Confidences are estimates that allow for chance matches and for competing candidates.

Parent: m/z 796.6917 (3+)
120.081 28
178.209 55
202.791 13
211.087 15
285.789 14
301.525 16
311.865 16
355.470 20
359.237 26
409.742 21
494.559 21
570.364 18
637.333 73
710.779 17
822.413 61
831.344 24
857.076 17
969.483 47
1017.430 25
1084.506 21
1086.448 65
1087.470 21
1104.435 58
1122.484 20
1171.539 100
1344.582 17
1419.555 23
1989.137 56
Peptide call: LDTRDDDADSLSDFNAYDALR, probability 90%
Modifications: none; Monoisotopic mass: 2387.0513 Da; Precursor mass error: +0.8 ppm; Cleavages seen: 9 of 20; From protein: Regulator of G-protein signaling loco isoform X1 (LOC113502048, A0A7E5WEV4); Residues: 1129-1149; Measured neutral mass: 2387.053 Da
Fragment assignments:
120.08  immonium F
359.24  y3
637.33  y5
822.41  y7
831.34  b7
969.48  y8
1017.43  b9
1084.51  y9
1086.45  b10-H2O
1104.44  b10
1171.54  y10

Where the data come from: Species in the dataset: Spodoptera frugiperda and Trichoplusia ni. Sample conditions: strain: High Five; material: cells; extract: tryptic peptides, high pH reversed-phase prefractionated; method: MaxQuant Andromeda peak list, HCD FTMS. Proteins were subjected to digestion with trypsin. These are deconvoluted peaks, so an ion of higher charge, the precursor included, can appear at its 1+ m/z.